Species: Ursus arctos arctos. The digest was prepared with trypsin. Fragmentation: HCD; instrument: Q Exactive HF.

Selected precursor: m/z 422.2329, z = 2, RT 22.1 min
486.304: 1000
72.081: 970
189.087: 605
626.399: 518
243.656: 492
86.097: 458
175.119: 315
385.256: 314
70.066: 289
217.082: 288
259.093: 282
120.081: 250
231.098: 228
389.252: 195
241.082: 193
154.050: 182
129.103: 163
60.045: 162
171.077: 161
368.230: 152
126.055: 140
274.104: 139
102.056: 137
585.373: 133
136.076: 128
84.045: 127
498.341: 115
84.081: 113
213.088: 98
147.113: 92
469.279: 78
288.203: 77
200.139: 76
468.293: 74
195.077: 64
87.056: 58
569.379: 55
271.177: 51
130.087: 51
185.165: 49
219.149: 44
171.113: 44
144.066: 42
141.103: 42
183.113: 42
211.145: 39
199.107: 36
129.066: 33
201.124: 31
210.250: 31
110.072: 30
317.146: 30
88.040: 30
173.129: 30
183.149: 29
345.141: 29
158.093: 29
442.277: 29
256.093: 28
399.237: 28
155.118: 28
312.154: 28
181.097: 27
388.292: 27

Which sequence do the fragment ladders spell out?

Precursor m/z 422.2329, charge 2+, neutral mass 842.451 Da.

y fragments, read from the C-terminus, starting with one water and one proton (19.018):
y1 175.119: +156.101 = R
y2 288.203: +113.084 = L/I
y3 389.252: +101.049 = T
y4 486.304: +97.052 = P
y5 585.373: +99.069 = V
Step from the final y ion to the whole peptide (MH+): 258.09 = possibly E + E

From these steps alone: <gap 258.09>VPTLR. Any L could be I.

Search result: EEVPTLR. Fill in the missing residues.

- EE: calculated 258.085, observed 258.09
The peptide's calculated mass is 842.450 Da.

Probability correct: 99%
Labelled peaks: 175.119 -> y1, 288.203 -> y2, 389.252 -> y3, 486.304 -> y4, 243.656 -> y4++, 585.373 -> y5, 259.093 -> b2, 158.093 -> y1-NH3, 271.177 -> y2-NH3, 468.293 -> y4-H2O, 469.279 -> y4-NH3, 241.082 -> b2-H2O, 102.056 -> a1, 231.098 -> a2, 171.113 -> internal PT-CO, 181.097 -> internal PT-H2O, 199.107 -> internal PT, 70.066 -> imm. P, 72.081 -> imm. V, 84.045 -> imm. E-H2O, 86.097 -> imm. L/I